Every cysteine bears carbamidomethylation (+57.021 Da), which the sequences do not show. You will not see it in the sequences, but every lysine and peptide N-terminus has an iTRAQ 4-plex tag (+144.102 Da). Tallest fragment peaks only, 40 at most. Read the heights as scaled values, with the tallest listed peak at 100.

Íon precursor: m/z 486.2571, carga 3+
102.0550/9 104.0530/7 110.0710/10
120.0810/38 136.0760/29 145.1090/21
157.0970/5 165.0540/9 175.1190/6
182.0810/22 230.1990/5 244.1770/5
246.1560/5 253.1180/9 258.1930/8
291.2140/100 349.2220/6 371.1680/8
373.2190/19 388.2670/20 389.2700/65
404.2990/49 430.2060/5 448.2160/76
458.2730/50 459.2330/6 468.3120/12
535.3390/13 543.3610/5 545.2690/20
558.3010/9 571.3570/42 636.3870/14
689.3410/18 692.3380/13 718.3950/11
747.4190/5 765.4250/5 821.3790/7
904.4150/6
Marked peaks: 291.2140 -> y1 +K, 404.2990 -> y2 +L, 535.3390 -> y3 +M, 636.3870 -> y4 +T, 765.4250 -> y5 +E, 246.1560 -> b1 +T, 448.2160 -> b3 +SD, 545.2690 -> b4 +P, 692.3380 -> b5 +F, 821.3790 -> b6 +E, 747.4190 -> y5-H2O, 430.2060 -> b3-H2O, 904.4150 -> b7-H2O, 102.0550 -> imm E, 104.0530 -> imm M, 120.0810 -> imm F, 145.1090 -> cleaved tag
Potential peptides:
- TSDPFETMLK [firm]
Theoretical neutral mass: 1455.7523 Da
Intensity explained: 51%
Cleavages seen: 8 of 9
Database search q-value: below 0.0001
Protein: Cytochrome P450 20A1 (Cyp20a1, Q8BKE6)
Organism: Mus musculus
Order taken from the database: S2-D3

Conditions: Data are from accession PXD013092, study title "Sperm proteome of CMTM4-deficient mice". Taxon: Mus musculus. Experimental condition: material: sperm; itraq mix: Cmtm4 knockout and wild type. The digest was prepared with trypsin. Tandem mass spectra were obtained on Q Exactive.